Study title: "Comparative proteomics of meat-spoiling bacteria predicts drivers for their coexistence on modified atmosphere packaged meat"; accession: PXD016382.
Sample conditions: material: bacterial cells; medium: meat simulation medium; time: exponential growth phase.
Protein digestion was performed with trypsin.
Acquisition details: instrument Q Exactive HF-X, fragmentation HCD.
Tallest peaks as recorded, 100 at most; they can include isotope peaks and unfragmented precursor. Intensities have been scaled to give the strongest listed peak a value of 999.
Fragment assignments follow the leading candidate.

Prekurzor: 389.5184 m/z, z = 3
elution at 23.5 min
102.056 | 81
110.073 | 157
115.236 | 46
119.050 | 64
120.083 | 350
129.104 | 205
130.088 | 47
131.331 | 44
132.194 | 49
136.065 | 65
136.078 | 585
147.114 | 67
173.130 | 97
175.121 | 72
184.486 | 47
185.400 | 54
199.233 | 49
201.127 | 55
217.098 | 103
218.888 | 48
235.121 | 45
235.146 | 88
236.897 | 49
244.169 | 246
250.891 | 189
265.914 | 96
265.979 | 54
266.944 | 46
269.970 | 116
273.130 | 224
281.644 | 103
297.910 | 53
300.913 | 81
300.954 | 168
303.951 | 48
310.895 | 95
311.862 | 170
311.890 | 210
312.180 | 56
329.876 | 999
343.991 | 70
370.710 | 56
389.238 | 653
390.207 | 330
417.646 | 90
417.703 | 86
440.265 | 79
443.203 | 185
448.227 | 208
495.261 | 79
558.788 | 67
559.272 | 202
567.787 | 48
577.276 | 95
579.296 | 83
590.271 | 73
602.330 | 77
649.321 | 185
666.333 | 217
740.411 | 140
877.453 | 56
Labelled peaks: y1 +K at 147.114 | y2 +P at 244.169 | y4 +GM[Oxidation] at 448.227 | y5 +E at 577.276 | b4 at 443.203 | b5 +F at 590.271 | y1-H2O at 129.104 | y1-NH3 at 130.088 | imm(E) at 102.056 | imm(F) at 120.083
Best candidate: GRDNFEGM[Oxidation]PK
Reliability: almost certain
Modified residues: oxidation on M8; Formula: C48H75N15O17S; Monoisotopic mass: 1165.5186 Da; Precursor mass error: +12.6 ppm; Source protein: Cell shape-determining protein MreB (mreB, A0AB35G1H5); Protein positions: 225-234; Neutral mass: 1165.533 Da; Order not fixed by the main ion series: G1-N4, G7-M8